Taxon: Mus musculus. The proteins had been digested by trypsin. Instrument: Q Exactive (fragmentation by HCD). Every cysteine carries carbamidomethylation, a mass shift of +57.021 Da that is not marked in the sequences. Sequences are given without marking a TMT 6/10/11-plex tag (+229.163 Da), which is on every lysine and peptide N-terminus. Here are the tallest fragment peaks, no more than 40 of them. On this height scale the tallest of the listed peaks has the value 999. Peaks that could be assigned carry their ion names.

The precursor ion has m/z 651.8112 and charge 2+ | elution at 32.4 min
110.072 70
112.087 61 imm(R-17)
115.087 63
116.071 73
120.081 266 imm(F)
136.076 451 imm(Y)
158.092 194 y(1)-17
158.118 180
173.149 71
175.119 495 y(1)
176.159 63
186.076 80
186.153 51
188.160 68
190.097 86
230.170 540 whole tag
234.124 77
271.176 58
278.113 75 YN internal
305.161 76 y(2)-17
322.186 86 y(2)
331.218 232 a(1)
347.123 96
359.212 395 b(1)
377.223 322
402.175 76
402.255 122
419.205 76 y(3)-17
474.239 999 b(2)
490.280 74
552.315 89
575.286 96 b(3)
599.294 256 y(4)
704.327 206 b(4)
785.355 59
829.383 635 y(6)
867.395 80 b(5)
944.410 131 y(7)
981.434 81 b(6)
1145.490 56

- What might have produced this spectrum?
  EN(deam)TEYNFR - confident, 99%